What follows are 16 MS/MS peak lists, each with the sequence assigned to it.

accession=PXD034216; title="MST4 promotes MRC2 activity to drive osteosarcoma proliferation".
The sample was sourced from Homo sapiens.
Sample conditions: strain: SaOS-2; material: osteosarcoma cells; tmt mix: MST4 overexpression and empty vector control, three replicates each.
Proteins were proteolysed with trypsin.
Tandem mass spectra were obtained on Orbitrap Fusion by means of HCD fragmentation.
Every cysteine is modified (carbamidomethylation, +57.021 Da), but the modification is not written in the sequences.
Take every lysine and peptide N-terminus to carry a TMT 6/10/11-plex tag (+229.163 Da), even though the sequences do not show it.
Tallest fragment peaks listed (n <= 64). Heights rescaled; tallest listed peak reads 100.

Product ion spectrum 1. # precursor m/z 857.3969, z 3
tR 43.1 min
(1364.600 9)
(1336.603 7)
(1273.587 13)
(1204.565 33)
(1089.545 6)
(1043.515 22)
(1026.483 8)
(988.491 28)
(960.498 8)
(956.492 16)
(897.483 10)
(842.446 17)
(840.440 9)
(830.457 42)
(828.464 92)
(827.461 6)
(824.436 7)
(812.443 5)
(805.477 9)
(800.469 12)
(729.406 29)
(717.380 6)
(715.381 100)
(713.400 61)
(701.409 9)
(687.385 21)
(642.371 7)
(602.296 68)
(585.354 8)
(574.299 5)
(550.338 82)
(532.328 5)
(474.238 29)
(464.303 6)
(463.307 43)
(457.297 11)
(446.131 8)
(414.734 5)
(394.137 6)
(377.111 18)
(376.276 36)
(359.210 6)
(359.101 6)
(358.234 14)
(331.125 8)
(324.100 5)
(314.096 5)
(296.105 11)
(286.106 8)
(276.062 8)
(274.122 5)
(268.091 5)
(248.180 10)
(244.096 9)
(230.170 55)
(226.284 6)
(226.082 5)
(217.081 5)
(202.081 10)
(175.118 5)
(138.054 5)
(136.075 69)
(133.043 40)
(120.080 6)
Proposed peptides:
  EDQLLCTDCYSNEYSSK, confident
Error: -1.1 ppm | Species: Homo sapiens | Order taken from the database: none
Assigned peaks:
C(cam) immonium 133.043
Y immonium 136.075
internal-SN 202.081
internal-TD 217.081
tag ion 230.170
internal-LC 274.122
internal-DC 276.062
internal-CY-28 296.105
internal-CY 324.100
internal-SNE 331.125
internal-CTD-18 359.101
b1 359.210
y1 376.276
internal-CTD 377.111
y2 463.307
b2 474.238
y3-18 532.328
y3 550.338
a3 574.299
b3 602.296
a4 687.385
y4 713.400
b4 715.381
a5 800.469
y5-18 824.436
b5 828.464
y5 842.446
y6 956.492
a6 960.498
b6 988.491
y7-17 1026.483
y7 1043.515
b7 1089.545
b8 1204.565
a9 1336.603
b9 1364.600

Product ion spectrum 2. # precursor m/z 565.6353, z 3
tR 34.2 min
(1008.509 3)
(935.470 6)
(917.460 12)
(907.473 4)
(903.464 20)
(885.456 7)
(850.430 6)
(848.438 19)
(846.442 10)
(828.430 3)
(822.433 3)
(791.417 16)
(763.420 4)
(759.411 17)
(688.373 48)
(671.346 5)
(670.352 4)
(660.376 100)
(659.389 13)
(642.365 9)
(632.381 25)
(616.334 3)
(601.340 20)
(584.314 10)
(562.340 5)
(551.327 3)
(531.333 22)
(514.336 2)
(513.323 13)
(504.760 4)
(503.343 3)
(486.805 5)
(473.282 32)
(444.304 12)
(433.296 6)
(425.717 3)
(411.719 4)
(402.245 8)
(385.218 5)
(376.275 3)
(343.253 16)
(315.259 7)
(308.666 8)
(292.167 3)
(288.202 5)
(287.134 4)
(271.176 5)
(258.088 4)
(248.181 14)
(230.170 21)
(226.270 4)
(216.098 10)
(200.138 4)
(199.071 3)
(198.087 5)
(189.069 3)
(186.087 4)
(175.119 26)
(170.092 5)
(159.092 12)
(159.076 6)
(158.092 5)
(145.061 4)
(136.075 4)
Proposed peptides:
  ITSEMGSASQANIR with an M+1 precursor, fairly confident
Order taken from the database: none
Assigned peaks:
internal-GS 145.061
y1-17 158.092
internal-SA 159.076
y1 175.119
internal-AN 186.087
internal-MG 189.069
internal-SQ-18 198.087
internal-SQ 216.098
tag ion 230.170
y2-17 271.176
internal-ASQ 287.134
y2 288.202
a1 315.259
b1 343.253
y3-17 385.218
y3 402.245
b2 444.304
y4 473.282
a3 503.343
b3-18 513.323
b3 531.333
y5-17 584.314
y5 601.340
a4 632.381
b4-18 642.365
b4 660.376
y6-17 671.346
y6 688.373
y7 759.411
a5 763.420
b5 791.417
y8-18 828.430
y8 846.442
b6 848.438
y9-18 885.456
y9 903.464
a7 907.473
b7-18 917.460
b7 935.470

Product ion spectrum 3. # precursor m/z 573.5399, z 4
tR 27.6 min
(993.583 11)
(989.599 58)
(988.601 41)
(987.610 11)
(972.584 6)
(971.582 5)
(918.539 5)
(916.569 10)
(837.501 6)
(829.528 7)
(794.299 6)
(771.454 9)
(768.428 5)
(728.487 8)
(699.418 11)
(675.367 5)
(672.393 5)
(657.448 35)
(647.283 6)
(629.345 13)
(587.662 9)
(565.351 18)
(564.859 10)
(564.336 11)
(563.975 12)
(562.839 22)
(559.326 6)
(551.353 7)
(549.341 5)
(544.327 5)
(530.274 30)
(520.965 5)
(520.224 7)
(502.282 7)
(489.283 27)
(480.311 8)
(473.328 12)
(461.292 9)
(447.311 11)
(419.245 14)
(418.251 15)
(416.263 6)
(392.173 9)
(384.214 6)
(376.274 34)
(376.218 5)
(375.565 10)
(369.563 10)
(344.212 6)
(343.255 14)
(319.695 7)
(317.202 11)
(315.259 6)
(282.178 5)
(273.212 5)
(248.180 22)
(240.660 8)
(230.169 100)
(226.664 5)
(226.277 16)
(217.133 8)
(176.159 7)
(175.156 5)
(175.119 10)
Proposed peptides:
  IHTGEKPFECNQCGR, fairly confident
Error: -2.1 ppm | Species: Homo sapiens | Order taken from the database: T3-G4, P7-E9, C10-N11, C13-G14
Assigned peaks:
y1 175.119
tag ion 230.169
b2^2 240.660
b3-18^2 282.178
a1 315.259
b4^2 319.695
b1 343.255
b6^3 375.565
b5^2 384.214
y3 392.173
b2 480.311
y4 520.224
b6^2 562.839
y6 794.299

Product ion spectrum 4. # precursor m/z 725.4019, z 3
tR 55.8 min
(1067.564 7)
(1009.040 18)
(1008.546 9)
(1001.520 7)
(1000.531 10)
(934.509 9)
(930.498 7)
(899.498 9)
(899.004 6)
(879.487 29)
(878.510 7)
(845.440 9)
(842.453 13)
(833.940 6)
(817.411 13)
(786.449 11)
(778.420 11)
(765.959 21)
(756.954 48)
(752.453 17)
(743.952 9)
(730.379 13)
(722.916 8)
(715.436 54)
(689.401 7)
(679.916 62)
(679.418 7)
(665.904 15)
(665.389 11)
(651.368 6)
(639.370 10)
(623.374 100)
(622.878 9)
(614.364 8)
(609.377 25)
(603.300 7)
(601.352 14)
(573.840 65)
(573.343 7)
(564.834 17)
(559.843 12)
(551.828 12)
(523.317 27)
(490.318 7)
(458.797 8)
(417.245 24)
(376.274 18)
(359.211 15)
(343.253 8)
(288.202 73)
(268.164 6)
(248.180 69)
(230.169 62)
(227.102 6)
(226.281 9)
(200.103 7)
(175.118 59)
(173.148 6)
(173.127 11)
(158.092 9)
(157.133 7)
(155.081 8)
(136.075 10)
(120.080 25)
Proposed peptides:
  ELEELKEIEADLER, fairly confident
Error: -2.1 ppm | Species: Homo sapiens | Order taken from the database: L2-E4, L5-E7, I8-E9, A10-D11, L12-E13
Assigned peaks:
y1-17 158.092
y1 175.118
tag ion 230.169
b1 359.211
y3 417.245
a3 573.343
y5 603.300
b7^2 665.389
y10^2 722.916
b4 730.379
y11-18^2 778.420
b9^2 786.449
y7 845.440
b11^2 879.487
y13-18^2 899.498
b13^2 1000.531

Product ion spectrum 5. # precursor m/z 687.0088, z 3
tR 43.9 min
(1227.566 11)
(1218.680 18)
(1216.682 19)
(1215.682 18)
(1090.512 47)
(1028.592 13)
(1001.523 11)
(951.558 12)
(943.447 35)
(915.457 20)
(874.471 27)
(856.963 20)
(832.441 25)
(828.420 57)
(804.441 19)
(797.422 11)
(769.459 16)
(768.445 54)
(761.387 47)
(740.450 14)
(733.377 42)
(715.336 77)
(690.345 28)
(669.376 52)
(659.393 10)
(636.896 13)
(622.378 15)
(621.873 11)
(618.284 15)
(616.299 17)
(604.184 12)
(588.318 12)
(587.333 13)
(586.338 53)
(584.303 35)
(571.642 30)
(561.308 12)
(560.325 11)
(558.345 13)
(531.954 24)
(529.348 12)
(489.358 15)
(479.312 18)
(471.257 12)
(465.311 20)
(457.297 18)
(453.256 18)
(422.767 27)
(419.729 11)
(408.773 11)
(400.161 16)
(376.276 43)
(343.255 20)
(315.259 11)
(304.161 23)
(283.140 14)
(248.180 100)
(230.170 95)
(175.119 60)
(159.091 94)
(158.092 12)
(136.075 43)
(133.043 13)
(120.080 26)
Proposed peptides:
  INEM(ox)VHFDLPGQEER, confident
Error: +0.1 ppm | Species: Homo sapiens | Order taken from the database: G11-E13
Assigned peaks:
F immonium 120.080
y1-17 158.092
y1 175.119
tag ion 230.170
internal-PGQ 283.140
y2 304.161
a1 315.259
b1 343.255
internal-HFD 400.161
b2 457.297
a3 558.345
b3 586.338
b8^2 616.299
y5 618.284
b4-64 669.376
y6 715.336
b4 733.377
b5-64 768.445
y7 828.420
b5 832.441
y8 943.447
y9 1090.512
y10 1227.566

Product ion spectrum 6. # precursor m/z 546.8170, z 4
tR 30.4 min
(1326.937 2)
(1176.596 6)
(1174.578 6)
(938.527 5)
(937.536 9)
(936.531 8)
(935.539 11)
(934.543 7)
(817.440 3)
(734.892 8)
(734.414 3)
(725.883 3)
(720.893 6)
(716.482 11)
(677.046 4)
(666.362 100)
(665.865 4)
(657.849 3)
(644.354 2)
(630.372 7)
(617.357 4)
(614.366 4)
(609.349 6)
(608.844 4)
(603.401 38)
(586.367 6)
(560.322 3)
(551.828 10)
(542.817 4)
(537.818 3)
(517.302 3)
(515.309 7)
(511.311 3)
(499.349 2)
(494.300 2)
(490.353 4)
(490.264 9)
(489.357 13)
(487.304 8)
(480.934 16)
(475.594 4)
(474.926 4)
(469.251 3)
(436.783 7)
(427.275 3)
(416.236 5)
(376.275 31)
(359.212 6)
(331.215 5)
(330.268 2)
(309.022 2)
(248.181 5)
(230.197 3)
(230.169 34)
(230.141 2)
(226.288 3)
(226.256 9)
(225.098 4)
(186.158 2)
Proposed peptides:
  EGVKTENDHINLK, confident
Error: -5.9 ppm | Species: Homo sapiens | Order taken from the database: V3-K4
Assigned peaks:
tag ion 230.169
a1 331.215
b1 359.212
y1 376.275
b2 416.236
y5^2 427.275
b4^2 436.783
b5^2 487.304
y2 489.357
b9^3 490.264
b6-18^2 542.817
b6^2 551.828
y3-17 586.367
y3 603.401
b7^2 608.844
y12^3 609.349
b8-17^2 657.849
b8^2 666.362
y4 716.482
b9-18^2 725.883
b9^2 734.892

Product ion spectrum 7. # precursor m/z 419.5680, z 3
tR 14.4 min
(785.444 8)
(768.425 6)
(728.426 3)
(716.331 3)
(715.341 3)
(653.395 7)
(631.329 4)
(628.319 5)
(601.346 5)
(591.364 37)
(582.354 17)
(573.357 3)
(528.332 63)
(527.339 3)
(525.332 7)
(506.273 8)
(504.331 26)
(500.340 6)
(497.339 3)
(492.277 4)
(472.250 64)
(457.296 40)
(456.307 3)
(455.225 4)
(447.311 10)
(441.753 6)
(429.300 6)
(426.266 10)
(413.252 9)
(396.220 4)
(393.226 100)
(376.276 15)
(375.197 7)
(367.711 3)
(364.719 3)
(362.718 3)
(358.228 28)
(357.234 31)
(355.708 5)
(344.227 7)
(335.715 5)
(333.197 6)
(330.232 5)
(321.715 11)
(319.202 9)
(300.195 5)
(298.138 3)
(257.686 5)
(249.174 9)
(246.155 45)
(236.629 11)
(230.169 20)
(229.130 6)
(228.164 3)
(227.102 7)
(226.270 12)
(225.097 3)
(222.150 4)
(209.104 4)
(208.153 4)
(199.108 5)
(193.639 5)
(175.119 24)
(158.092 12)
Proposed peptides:
  RGVGADPEAR, confident
Error: -1.1 ppm | Species: Homo sapiens | Order taken from the database: none
Assigned peaks:
y1-17 158.092
y1 175.119
b1^2 193.639
internal-PE-28 199.108
b2^2 222.150
internal-PE 227.102
y2-17 229.130
tag ion 230.169
y4^2 236.629
y2 246.155
internal-PEA 298.138
b4^2 300.195
b5^2 335.715
y3 375.197
b6^2 393.226
b2-17 426.266
b7^2 441.753
y4-17 455.225
y4 472.250
b8^2 506.273
b3-17 525.332
b4-17 582.354
b5-17 653.395
y7 715.341
b6-17 768.425
b6 785.444

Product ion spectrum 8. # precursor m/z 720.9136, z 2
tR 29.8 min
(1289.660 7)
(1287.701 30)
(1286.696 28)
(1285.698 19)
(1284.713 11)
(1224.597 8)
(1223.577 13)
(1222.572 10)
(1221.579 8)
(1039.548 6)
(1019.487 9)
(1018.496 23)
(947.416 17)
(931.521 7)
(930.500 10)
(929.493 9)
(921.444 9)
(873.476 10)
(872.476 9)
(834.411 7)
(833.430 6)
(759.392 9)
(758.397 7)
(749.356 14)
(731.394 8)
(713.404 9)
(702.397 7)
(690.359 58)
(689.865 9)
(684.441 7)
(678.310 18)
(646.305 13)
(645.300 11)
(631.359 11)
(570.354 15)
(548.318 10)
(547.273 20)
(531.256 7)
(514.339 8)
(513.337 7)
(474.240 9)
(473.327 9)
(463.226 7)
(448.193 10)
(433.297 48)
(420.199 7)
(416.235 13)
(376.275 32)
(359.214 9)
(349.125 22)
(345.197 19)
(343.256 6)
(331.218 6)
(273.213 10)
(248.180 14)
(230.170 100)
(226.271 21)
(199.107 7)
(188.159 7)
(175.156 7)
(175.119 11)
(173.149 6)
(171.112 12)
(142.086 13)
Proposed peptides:
  EDGNILGHK, fairly confident
Error: -0.8 ppm | Species: Aequorea victoria | Order taken from the database: none
Assigned peaks:
tag ion 230.170
a1 331.218
b1 359.214
y1 376.275
b2 474.240
y2 513.337
b3 531.256
y3 570.354
b4 645.300
b5 758.397

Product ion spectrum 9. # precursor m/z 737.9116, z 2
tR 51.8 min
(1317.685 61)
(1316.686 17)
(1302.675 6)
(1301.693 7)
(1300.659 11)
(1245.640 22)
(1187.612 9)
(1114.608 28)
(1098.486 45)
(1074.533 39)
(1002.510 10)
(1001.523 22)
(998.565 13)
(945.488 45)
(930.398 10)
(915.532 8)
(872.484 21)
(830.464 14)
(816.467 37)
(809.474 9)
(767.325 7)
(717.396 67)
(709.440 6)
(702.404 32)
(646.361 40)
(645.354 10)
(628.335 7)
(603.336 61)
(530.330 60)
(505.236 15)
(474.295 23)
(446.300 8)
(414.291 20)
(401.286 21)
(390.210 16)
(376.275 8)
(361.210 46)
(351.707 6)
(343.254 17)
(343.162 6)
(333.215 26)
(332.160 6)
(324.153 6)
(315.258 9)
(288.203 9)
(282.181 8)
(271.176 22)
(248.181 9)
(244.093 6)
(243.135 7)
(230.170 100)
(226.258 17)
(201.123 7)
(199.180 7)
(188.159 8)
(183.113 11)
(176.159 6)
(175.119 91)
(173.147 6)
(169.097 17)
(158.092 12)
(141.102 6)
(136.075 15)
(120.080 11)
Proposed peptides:
  MIEVQDELLR, confident
Error: +1.5 ppm | Species: Homo sapiens | Order taken from the database: none
Assigned peaks:
y1-17 158.092
y1 175.119
tag ion 230.170
internal-IE 243.135
internal-QD 244.093
y2-17 271.176
y2 288.203
a1 333.215
internal-VQD 343.162
b1 361.210
y3 401.286
a2 446.300
b2 474.295
y4 530.330
b3 603.336
y5-17 628.335
y5 645.354
b4 702.404
b5 830.464
y7 872.484
b6 945.488
y8 1001.523
b7 1074.533
y9 1114.608
b8 1187.612

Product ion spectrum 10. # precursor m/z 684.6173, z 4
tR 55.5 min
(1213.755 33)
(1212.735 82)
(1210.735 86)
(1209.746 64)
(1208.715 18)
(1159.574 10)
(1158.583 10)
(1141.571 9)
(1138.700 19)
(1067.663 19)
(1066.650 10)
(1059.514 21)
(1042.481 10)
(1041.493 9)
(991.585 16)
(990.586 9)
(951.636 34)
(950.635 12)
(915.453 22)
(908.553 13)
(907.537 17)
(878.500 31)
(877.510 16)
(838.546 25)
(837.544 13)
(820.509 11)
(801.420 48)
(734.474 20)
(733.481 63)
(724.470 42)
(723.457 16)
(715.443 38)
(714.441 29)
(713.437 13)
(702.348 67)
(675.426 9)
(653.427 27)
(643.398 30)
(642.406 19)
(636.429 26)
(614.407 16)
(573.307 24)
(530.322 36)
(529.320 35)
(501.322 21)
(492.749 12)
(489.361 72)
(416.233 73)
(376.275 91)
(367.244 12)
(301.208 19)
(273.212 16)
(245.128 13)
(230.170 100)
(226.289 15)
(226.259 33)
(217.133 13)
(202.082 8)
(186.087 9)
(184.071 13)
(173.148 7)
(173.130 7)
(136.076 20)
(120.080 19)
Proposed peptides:
  VEDEVNSGVGQDGSLLSSPFLK, confident
Error: -1.1 ppm | Species: Homo sapiens | Order taken from the database: V1-D3, S7-G8, G10-L16
Assigned peaks:
F immonium 120.080
tag ion 230.170
y4^2 367.244
y1 376.275
y2 489.361
b3 573.307
y3 636.429
b4 702.348
y4 733.481
b5 801.420
y5 820.509
y6 907.537
b6 915.453
b8-18 1041.493
b8-17 1042.481
b8 1059.514
b9-17 1141.571
b9 1158.583

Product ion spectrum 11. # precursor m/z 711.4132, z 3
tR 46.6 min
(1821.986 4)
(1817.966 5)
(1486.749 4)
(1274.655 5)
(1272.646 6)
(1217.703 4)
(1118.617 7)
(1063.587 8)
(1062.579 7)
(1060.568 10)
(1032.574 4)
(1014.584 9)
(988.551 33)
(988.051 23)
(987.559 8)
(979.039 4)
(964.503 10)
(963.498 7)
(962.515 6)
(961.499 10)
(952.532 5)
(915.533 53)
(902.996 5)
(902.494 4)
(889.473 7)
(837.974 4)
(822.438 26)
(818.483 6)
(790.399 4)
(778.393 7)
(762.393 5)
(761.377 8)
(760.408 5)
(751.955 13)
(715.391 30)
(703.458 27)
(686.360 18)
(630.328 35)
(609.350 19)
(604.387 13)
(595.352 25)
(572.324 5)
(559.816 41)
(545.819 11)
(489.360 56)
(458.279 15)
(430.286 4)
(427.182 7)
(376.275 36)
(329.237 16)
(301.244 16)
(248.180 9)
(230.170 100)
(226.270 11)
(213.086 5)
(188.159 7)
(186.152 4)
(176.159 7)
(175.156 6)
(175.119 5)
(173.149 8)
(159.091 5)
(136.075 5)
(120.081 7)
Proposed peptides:
  VEGDMKVPDVDIK, confident
Error: +0.5 ppm | Species: Homo sapiens | Order taken from the database: G3-D4
Assigned peaks:
internal-PD 213.086
tag ion 230.170
a1 301.244
b1 329.237
y1 376.275
internal-PDVD 427.182
a2 430.286
b2 458.279
y2 489.360
b6^2 559.816
y3 604.387
b7^2 609.350
b4 630.328
y4 703.458
b9^2 715.391
y9^2 751.955
b5 761.377
y5 818.483
b11^2 822.438
y11^2 837.974
y12^2 902.494
y12^2+i 902.996
y6 915.533
y7 1014.584
b6 1118.617
b7 1217.703

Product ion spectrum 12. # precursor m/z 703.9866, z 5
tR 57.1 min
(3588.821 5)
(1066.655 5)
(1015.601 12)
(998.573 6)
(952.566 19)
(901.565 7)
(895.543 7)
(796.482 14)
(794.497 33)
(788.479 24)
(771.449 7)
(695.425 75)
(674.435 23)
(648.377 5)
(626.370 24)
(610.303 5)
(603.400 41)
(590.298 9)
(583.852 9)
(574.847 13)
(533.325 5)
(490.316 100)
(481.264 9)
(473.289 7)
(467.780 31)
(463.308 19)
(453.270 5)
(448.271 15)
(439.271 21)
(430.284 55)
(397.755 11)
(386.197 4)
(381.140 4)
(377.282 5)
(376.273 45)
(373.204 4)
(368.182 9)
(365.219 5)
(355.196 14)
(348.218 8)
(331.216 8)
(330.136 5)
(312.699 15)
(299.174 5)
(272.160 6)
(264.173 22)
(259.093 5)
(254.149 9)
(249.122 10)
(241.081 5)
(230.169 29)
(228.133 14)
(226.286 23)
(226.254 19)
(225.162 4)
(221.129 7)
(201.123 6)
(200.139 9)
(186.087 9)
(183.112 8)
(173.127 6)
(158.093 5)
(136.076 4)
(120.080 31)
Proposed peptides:
  TVPPAVTGITFLSGGQSEEEASINLNAINK, fairly confident
Error: +1.2 ppm | Species: Homo sapiens | Order taken from the database: P3-A5, I9-I23
Assigned peaks:
F immonium 120.080
internal-GQ-28 158.093
internal-VT-28 173.127
internal-VT-18 183.112
internal-GQ 186.087
internal-IN-28 200.139
internal-VT 201.123
internal-TF-28 221.129
internal-IN 228.133
tag ion 230.169
internal-EE-18 241.081
internal-TF 249.122
internal-AVT-18 254.149
internal-EE 259.093
internal-AVT 272.160
internal-SGGQ 330.136
b1 331.216
internal-VPPA 365.219
internal-TGIT 373.204
y1 376.273
b2 430.284
y2-17 473.289
y2 490.316
y3 603.400
y4 674.435
b5 695.425
y5-17 771.449
y5 788.479
b6 794.497
b7 895.543
y6 901.565
b8 952.566
y7-17 998.573
y7 1015.601

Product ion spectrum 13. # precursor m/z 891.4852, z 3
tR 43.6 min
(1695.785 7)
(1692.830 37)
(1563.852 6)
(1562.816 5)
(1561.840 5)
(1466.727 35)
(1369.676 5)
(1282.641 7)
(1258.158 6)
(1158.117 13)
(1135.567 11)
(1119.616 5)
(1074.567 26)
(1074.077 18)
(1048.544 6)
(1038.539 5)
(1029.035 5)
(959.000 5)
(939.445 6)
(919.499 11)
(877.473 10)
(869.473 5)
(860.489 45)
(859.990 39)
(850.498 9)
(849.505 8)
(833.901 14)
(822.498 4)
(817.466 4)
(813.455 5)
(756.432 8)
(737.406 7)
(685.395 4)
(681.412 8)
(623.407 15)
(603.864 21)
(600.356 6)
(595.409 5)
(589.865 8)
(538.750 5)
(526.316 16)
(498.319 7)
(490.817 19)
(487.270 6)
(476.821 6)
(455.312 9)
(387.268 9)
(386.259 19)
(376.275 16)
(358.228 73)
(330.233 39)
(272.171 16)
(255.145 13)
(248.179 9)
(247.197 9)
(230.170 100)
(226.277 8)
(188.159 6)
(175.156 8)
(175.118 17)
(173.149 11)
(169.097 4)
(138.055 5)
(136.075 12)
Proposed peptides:
  QPAPKPEPSFSEYASVQVPR, confident
Error: -1.4 ppm | Species: Homo sapiens | Order taken from the database: P2-A3, P4-K5, P6-E7, S15-V18
Assigned peaks:
Y immonium 136.075
internal-PA 169.097
y1 175.118
tag ion 230.170
y2-17 255.145
y2 272.171
a1 330.233
b1 358.228
b5^2 490.817
a3 498.319
b3 526.316
b7^2 603.864
internal-PAPK 623.407
internal-PKPE 681.412
y6 685.395
y7 756.432
internal-PAPKPE 849.505
b12^2 877.473
y8 919.499
b13^2 959.000
b15-18^2 1029.035
y9 1048.544
y17^2 1074.077
y10 1135.567
y19^2 1158.117
y11 1282.641
y12 1369.676
y13 1466.727
y15 1692.830

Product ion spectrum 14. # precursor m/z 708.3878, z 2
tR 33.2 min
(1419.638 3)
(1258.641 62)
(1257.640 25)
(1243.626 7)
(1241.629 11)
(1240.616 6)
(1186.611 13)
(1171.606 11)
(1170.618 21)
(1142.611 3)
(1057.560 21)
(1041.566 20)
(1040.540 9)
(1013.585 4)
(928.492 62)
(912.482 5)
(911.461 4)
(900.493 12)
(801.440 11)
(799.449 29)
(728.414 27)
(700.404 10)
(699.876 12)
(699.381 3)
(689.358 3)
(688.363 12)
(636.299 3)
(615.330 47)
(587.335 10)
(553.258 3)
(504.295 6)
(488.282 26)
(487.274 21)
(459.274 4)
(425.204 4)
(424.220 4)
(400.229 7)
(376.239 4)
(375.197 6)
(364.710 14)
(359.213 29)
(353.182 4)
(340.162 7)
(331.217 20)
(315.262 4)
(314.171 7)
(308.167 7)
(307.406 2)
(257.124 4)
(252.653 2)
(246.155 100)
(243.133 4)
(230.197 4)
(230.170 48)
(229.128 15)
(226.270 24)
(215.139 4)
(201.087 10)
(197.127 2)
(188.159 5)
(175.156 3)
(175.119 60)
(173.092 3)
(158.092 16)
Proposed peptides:
  EQQLAEIEAR, confident
Error: -0.6 ppm | Order taken from the database: none
Assigned peaks:
y1-17 158.092
internal-AE-28 173.092
y1 175.119
internal-AE 201.087
internal-EI-28 215.139
y2-17 229.128
tag ion 230.170
internal-EI 243.133
y2 246.155
internal-QQ 257.124
internal-LAE 314.171
a1 331.217
b1 359.213
y3 375.197
a2 459.274
b2 487.274
y4 488.282
a3 587.335
b3 615.330
y6 688.363
prec-18^2 699.381
prec-17^2 699.876
b4 728.414
b5 799.449
y7 801.440
a6 900.493
b6-17 911.461
y8-17 912.482
b6 928.492
a7 1013.585
y9-17 1040.540
b7 1041.566
y9 1057.560
b8 1170.618

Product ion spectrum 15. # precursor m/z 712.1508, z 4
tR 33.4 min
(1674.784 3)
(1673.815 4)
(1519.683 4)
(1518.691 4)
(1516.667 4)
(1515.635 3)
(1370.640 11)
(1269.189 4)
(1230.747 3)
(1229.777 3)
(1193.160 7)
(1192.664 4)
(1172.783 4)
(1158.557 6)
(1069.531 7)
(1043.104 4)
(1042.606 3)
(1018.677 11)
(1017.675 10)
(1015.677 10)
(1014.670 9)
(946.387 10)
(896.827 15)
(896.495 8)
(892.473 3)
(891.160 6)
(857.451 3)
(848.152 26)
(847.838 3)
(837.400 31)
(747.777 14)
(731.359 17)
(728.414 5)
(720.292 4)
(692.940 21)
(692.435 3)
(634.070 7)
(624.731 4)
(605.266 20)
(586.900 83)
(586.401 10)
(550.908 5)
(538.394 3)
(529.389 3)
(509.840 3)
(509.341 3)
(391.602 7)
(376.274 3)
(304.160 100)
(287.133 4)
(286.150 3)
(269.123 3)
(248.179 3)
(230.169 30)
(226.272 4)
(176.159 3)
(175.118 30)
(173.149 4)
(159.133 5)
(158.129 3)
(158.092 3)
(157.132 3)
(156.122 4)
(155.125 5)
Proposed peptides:
  KIKDPDASKPEDWDER, confident
Error: -1.8 ppm | Species: Homo sapiens | Order taken from the database: K1-K3, P5-D6, A7-K9, P10-E11, W13-D14
Assigned peaks:
y1-17 158.092
y1 175.118
tag ion 230.169
y2-18 286.150
y2-17 287.133
y2 304.160
b4^3 391.602
b3^2 529.389
b4^2 586.900
y4 605.266
b9^3 634.070
b6^2 692.940
y5 720.292
internal-PDASK 728.414
y10^2 731.359
b12^3 747.777
y12^2 837.400
b14^3 848.152
b15^3 891.160
y7 946.387
b4 1172.783

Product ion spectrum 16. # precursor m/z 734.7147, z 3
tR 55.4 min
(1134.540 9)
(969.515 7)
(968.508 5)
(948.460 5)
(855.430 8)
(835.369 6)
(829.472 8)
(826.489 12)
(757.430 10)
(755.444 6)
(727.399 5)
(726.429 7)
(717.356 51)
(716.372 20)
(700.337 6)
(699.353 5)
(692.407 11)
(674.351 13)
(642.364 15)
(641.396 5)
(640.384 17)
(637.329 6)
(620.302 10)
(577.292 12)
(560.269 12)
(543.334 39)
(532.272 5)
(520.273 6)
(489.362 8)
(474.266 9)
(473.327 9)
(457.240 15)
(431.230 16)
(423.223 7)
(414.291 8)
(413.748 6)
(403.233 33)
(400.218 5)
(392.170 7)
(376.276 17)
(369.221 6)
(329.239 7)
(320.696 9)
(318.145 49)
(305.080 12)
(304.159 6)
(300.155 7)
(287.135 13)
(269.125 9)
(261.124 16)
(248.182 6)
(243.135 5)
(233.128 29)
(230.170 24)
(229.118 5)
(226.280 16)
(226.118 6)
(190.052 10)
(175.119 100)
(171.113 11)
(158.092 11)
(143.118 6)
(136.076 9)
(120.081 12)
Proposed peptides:
  VPTDLAVEEALSLQDGCR, fairly confident
Error: +1.0 ppm | Species: Homo sapiens | Order taken from the database: P2-D4, V7-A10, S12-D15, G16-C17
Assigned peaks:
y1-17 158.092
y1 175.119
tag ion 230.170
internal-DLA 300.155
b1 329.239
y3 392.170
b4 642.364
b5 755.444
b6 826.489
y7 835.369
y8 948.460